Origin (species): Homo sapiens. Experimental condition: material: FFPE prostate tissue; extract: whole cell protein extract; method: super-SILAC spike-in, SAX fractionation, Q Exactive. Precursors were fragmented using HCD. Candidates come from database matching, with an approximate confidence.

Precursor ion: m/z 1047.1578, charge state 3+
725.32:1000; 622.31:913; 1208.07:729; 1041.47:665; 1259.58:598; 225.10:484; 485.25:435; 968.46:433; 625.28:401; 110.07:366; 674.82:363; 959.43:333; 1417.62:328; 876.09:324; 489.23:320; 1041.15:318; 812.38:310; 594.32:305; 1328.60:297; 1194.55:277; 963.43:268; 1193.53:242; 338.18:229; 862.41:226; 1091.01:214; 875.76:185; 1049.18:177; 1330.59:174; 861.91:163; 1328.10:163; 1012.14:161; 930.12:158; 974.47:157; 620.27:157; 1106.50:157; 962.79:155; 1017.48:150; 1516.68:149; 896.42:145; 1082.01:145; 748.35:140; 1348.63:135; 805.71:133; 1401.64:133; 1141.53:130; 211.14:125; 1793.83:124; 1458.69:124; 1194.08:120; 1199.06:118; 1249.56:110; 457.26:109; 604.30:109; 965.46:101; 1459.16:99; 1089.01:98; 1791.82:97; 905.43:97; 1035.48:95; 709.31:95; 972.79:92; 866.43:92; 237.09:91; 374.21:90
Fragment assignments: 237.09 = y2+ +MS | 725.32 = y6+ | 959.43 = y8+ +PH | 1106.50 = y9+ +F | 1193.53 = y10+ +S | 1330.59 = y11+ +H | 1417.62 = y12+ +S | 709.31 = y12++ | 1516.68 = y13+ +V | 1791.82 = y15+ +FQ | 896.42 = y15++ | 1089.01 = y19++ | 1259.58 = y22++ +PED | 1328.10 = y23++ +H | 1401.64 = y24++ +F | 225.10 = b2+ +HS | 338.18 = b3+ +L | 485.25 = b4+ +F | 622.31 = b5+ +H | 963.43 = b8+ +PED | 1249.56 = b11+ +TGQ | 625.28 = b11++ | 1348.63 = b12+ +V | 674.82 = b12++ | 748.35 = b13++ +F | 812.38 = b14++ +Q | 861.91 = b15++ +V | 905.43 = b16++ +S | 1017.48 = b18++ +HS | 1091.01 = b19++ +F | 1208.07 = b21++ +PH | 604.30 = b5-H2O+ | 965.46 = b17-NH3++ | 1082.01 = b19-H2O++ | 1199.06 = b21-H2O++ | 457.26 = a4+ | 594.32 = a5+ | 1041.15 = parent-H2O+++ | 1041.47 = parent-NH3+++ | 211.14 = internal-PL | 374.21 = internal-PLY | 489.23 = internal-PLYD | 620.27 = internal-PLYDM | 110.07 = imm. H | 862.41 = b15++ isotope | 1328.60 = y23++ isotope
Shortlist:
1. HSLFHPEDTGQVFQVSHSFPHPLYDMS: 99%
Elemental formula: C143H199N37O42S
Intensity explained: 80%
Bonds covered: 16 of 26
From protein: Prostate-specific antigen (KLK3, P07288)
Organism: Homo sapiens
Residues the ladder does not order: H1-S2, P6-D8, T9-Q11, P20-H21, P22-D25, M26-S27